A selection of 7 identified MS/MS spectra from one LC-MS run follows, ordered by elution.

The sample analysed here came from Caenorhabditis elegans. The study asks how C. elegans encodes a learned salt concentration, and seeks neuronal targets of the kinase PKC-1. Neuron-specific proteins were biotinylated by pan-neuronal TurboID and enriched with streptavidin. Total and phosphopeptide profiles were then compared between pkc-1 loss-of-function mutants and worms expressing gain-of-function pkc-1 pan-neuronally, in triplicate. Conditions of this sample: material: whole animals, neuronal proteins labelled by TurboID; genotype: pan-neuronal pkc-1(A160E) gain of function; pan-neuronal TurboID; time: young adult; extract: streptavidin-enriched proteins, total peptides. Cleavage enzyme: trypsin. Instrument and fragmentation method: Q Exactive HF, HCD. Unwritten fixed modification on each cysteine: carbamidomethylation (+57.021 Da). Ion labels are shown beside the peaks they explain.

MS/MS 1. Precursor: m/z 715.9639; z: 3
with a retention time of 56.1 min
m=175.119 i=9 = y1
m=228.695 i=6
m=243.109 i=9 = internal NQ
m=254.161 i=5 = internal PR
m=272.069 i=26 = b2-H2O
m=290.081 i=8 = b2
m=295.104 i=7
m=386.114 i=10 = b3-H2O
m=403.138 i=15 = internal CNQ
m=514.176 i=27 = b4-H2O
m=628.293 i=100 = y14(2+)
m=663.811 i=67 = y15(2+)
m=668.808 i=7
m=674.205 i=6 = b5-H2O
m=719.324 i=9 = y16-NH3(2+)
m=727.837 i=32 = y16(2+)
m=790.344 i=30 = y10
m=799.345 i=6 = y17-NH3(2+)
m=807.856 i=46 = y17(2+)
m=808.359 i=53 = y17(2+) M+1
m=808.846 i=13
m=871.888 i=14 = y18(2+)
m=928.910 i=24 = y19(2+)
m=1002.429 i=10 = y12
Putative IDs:
- ECNQCQAPRPDGGSGGGGGER | fairly confident, 90%
Elemental formula: C80H128N32O34S2
Taxon: Caenorhabditis elegans
Measured neutral mass: 2144.870 Da
Residues whose order the peaks leave open: E1-C2, P8-R9, P10-D11, G12-E20

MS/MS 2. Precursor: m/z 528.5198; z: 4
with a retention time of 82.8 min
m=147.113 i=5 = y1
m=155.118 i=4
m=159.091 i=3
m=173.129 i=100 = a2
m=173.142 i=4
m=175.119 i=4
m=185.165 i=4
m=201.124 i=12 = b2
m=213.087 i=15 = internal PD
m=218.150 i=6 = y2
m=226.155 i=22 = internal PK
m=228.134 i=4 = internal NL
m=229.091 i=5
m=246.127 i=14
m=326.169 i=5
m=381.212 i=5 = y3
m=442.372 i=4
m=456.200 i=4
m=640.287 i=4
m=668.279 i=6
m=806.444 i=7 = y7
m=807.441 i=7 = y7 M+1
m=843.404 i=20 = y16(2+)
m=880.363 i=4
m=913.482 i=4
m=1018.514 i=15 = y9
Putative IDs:
- TVPKPDFGGGHPDPNLTYAK | fairly confident, 90%
Elemental formula: C96H143N25O29
Taxon: Caenorhabditis elegans
Measured neutral mass: 2110.050 Da
Residues whose order the peaks leave open: T1-V2, P3-K4, P5-H11, P12-D13, P14-T17

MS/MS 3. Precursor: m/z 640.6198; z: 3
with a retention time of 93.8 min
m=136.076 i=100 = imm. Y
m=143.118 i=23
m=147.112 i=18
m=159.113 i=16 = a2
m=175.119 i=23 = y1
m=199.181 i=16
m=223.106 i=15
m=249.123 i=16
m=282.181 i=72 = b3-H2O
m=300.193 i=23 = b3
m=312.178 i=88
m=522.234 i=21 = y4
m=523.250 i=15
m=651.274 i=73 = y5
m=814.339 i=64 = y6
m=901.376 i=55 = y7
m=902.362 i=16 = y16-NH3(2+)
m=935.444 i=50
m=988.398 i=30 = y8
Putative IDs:
- VSLIGSCTNSSYEDMTR | fairly confident, 90%
Elemental formula: C77H126N22O31S2
Taxon: Caenorhabditis elegans
Measured neutral mass: 1918.838 Da
Residues whose order the peaks leave open: V1-L3, I4-N9, D14-T16

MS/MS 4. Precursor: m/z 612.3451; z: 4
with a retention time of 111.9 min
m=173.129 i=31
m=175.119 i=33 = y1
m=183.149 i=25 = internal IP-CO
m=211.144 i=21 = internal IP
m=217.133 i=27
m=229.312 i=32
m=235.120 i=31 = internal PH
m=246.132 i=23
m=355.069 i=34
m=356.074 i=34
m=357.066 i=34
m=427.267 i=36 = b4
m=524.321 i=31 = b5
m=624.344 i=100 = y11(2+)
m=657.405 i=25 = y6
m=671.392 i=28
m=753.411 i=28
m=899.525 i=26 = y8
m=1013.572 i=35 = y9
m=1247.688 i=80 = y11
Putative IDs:
- GQKIPIFSASGLPHNEIAAQIVR | fairly confident, 90%
Elemental formula: C110H180N32O31
Taxon: Caenorhabditis elegans
Measured neutral mass: 2445.351 Da
Residues whose order the peaks leave open: G1-I4, I6-L12, P13-H14, E16-I17, A18-V22

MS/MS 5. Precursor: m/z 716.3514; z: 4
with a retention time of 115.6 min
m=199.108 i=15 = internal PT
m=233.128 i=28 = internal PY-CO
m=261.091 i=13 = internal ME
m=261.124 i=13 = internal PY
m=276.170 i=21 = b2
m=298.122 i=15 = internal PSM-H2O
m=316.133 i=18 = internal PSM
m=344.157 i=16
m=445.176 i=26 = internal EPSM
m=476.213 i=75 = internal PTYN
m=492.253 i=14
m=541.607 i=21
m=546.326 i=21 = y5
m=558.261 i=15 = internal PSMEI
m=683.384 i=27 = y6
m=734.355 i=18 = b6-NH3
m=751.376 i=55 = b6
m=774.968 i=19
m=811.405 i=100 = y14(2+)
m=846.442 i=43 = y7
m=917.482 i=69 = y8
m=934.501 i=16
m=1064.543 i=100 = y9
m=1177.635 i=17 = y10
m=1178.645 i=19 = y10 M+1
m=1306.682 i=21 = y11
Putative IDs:
- FKPTYNPYTEPSMEIFAYHQGLTK | fairly confident, 90%
Elemental formula: C134H192N30O38S
Taxon: Caenorhabditis elegans
Measured neutral mass: 2861.376 Da
Residues whose order the peaks leave open: F1-K2, P3-N6, P7-E10, P11-M13, Q20-K24

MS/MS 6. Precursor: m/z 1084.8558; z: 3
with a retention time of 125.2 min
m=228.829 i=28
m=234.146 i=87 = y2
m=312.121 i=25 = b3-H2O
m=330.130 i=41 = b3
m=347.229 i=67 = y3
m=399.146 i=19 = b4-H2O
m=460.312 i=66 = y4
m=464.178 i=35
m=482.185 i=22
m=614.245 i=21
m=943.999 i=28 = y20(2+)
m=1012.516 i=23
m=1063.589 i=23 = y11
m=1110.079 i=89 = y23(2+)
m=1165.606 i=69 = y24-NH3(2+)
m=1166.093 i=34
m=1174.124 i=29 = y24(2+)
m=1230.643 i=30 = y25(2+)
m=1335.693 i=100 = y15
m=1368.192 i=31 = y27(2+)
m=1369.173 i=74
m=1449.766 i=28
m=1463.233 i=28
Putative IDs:
- EAESTDCLQGFQLTHSLGGGTGSGMGTLLISK | fairly confident, 90%
Elemental formula: C136H222N38O50S2
Taxon: Caenorhabditis elegans
Measured neutral mass: 3251.546 Da
Residues whose order the peaks leave open: E1-E3, S4-T5, D6-C7, G10-Q12, L13-L17, G18-T21, G22-L28, S31-K32

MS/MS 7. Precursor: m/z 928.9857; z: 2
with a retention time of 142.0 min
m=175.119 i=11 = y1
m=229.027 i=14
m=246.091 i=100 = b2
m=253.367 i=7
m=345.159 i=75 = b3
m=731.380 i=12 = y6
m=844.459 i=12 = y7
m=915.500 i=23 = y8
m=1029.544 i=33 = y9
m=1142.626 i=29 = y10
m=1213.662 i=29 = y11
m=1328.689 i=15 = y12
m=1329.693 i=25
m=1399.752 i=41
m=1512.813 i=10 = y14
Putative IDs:
- MNVLADALNAINNAEKR | confident, 99%
Elemental formula: C77H133N25O26S
Measured neutral mass: 1855.957 Da
Residues whose order the peaks leave open: M1-N2, L4-A5, N12-K16